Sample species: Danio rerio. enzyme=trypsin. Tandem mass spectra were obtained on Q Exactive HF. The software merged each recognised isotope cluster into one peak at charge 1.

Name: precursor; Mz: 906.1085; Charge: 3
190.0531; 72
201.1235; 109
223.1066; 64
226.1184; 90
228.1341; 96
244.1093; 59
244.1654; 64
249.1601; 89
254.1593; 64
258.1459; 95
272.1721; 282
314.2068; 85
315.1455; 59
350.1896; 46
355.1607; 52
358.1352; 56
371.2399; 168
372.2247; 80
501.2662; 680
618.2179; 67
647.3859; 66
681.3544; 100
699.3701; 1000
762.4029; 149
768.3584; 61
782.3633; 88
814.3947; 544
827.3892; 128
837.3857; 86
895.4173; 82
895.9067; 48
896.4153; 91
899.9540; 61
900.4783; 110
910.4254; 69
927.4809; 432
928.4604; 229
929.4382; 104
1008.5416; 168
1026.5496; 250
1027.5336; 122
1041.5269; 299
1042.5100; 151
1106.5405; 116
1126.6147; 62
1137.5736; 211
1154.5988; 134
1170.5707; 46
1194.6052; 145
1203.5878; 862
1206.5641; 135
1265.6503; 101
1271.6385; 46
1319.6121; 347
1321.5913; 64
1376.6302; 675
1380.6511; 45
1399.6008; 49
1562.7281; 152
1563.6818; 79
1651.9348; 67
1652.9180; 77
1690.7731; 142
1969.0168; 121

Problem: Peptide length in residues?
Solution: 23 amino acid residues.

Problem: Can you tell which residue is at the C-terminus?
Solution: The residue is lysine (K).

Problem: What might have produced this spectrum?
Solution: RPDLTEDTLYDGWQVLDPTPQEK
Posterior probability: 99%

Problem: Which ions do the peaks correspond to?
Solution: 501.27 [y4], 699.37 [y6], 350.19 [y6 2+], 814.39 [y7], 927.48 [y8], 1026.55 [y9], 1154.60 [y10], 254.16 [b2], 827.39 [b7], 1041.53 [b9], 1319.61 [b11], 1376.63 [b12], 1562.73 [b13], 1690.77 [b14], 895.42 [b15 2+], 258.15 [y2-H2O], 681.35 [y6-H2O], 1008.54 [y9-H2O], 1137.57 [y10-NH3], 910.43 [b8-H2O], 837.39 [b14-NH3 2+], 226.12 [int. PQ], 228.13 [int. QV], 244.11 [int. GW], 315.15 [int. WQ], 355.16 [int. PQE]

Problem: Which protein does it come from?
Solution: Protein-glutamine gamma-glutamyltransferase 2 (tgm8, A0A8M3BAQ1), residues 337 to 359.

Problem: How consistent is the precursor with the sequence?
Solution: Calc. m/z 906.1082, error +0.3 ppm.